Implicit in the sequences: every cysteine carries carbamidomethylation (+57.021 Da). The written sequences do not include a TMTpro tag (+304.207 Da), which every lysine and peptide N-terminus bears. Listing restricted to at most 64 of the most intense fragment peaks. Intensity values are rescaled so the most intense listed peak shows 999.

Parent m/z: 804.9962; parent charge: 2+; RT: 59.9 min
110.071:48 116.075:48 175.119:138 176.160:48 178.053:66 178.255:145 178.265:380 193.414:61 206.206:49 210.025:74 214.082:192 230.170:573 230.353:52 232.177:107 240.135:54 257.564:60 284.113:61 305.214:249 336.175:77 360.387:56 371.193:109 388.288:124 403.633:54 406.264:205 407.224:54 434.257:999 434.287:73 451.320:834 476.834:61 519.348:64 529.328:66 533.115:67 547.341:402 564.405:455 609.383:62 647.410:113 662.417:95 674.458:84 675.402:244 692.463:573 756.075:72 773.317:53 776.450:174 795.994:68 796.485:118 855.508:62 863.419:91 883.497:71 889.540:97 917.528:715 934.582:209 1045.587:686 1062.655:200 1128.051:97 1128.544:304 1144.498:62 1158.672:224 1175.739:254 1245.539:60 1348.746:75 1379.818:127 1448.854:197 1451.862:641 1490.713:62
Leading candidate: ELQEIQLK, 50% or EIQEIQLK, 50%
These differ only by I and L, which have the same mass.
Neutral mass: 1607.978 Da
Assigned peaks under the best match: [(305.21, "cleaved tag"), (371.19, "internal LQE"), (406.26, "a1"), (434.26, "b1"), (451.32, "y1"), (519.35, "a2"), (529.33, "b2-H2O"), (547.34, "b2"), (564.41, "y2"), (647.41, "a3"), (674.46, "y3-H2O"), (675.40, "b3"), (692.46, "y3"), (795.99, "precursor-H2O++"), (796.49, "precursor-NH3++"), (917.53, "b5"), (934.58, "y5"), (1045.59, "b6"), (1062.66, "y6"), (1158.67, "b7"), (1175.74, "y7")]

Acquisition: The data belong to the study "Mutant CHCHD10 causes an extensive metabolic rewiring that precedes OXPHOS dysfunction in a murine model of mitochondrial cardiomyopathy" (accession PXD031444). The sample was taken from Mus musculus. The sample: material: heart. The enzyme used for digestion was trypsin. Precursors were fragmented using HCD; instrument: Orbitrap Fusion Lumos.